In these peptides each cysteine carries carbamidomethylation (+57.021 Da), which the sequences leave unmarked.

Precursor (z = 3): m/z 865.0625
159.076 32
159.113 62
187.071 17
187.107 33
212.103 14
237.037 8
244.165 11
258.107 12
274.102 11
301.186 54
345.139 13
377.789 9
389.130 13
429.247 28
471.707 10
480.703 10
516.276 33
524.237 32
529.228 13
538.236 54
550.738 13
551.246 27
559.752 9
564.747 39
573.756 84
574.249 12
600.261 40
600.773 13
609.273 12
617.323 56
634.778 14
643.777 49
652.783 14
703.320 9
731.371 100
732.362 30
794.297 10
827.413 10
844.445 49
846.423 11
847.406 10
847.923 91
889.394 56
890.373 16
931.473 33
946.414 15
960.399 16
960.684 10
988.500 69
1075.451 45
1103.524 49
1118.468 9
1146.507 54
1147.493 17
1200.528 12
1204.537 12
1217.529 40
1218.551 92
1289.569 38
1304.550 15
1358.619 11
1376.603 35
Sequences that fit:
1. SVGSRSEGEGEAASADDGSLNTSGAGPK - 99%
Mods: none; Elemental formula: C101H165N33O47; Calculated mass: 2592.1536 Da; Precursor neutral mass: 2592.166 Da; Residues whose order the peaks leave open: S1-V2, G3-E7, G8-E9, G24-A25, P27-K28
Identified fragments:
* 244.165 = y2
* 301.186 = y3
* 429.247 = y5
* 516.276 = y6
* 617.323 = y7
* 731.371 = y8
* 844.445 = y9
* 931.473 = y10
* 988.500 = y11
* 1103.524 = y12
* 1218.551 = y13
* 1289.569 = y14
* 1376.603 = y15
* 187.107 = b2
* 703.320 = b7
* 889.394 = b9
* 946.414 = b10
* 1075.451 = b11
* 538.236 = b11++
* 1146.507 = b12
* 573.756 = b12++
* 1217.529 = b13
* 609.273 = b13++
* 1304.550 = b14
* 652.783 = b14++
* 827.413 = y9-NH3
* 600.773 = y13-H2O++
* 1358.619 = y15-H2O
* 529.228 = b11-H2O++
* 564.747 = b12-H2O++
* 1200.528 = b13-NH3
* 600.261 = b13-H2O++
* 643.777 = b14-H2O++
* 159.113 = a2
* 159.076 = int(AS)
* 187.071 = int(EG)
* 258.107 = int(GEA)
* 274.102 = int(SEG)
* 345.139 = int(ASAD)
* 389.130 = int(SADD)

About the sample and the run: The biological material was derived from Homo sapiens. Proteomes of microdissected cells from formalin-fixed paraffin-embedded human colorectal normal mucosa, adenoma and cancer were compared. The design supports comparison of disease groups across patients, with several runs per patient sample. Conditions of this sample: material: colorectal tissue, microdissected cells (FFPE); clinical group: cancer. Fragmentation technique: HCD.